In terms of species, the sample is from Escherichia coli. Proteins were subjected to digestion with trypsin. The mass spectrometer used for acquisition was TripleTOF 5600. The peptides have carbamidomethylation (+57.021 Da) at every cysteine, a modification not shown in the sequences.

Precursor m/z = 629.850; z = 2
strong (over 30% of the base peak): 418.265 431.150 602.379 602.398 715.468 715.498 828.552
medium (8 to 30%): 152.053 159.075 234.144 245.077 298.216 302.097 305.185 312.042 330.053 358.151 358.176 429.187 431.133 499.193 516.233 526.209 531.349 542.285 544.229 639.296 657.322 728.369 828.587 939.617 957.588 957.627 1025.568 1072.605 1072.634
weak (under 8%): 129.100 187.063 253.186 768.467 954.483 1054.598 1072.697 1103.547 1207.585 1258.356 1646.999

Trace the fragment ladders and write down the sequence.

Precursor m/z = 629.850, charge = 2+, neutral mass = 1257.685 Da.

Stepping through the y ions from the C-terminus, beginning from water plus a proton (19.018):
y2 234.144: +215.126 = a mass that would fit K + S
y3 305.185: +71.041 = A
y4 418.265: +113.080 = L/I
y5 531.349: +113.084 = L/I
y6 602.379: +71.030 = A
y7 715.468: +113.089 = L/I
y8 828.552: +113.084 = L/I
y9 957.588: +129.036 = E
y10 1072.634: +115.046 = D
From the final y ion to the whole peptide (MH+): 186.06 = a mass that would fit A + D, or E + G

b ladder as read from the N-terminus, with a proton (1.007) as the base:
b? 302.097: +301.090 = a mass that would fit D + W
b? 431.133: +129.036 = E
b? 544.229: +113.096 = L/I
b? 657.322: +113.093 = L/I
b? 1025.568: +368.246 = an unresolved gap
Between the last b ion and the whole peptide (MH+ - H2O): 215.11 = a mass that would fit K + S

The steps fix <gap 186.06>DELLALLA<gap 215.126>, where a mass stands for residues that they leave open. Each L may be isoleucine.

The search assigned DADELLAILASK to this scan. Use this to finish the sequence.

Gap 186.06 -> DA (186.064)
Gap 215.126 -> SK (215.127)
Peptide mass: 1257.682 Da (calculated).

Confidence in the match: very strong
Labelled peaks: y1-H2O at 129.10, a2 at 159.08, y2 at 234.14, int(DE) at 245.08, b3 at 302.10, y3 at 305.19, y4 at 418.27, b4 at 431.13, b5-H2O at 526.21, y5 at 531.35, b5 at 544.23, y6 at 602.38, b6-H2O at 639.30, b6 at 657.32, y7 at 715.47, y8 at 828.55, y9 at 957.59, b10 at 1025.57, y10-H2O at 1054.60, y10 at 1072.63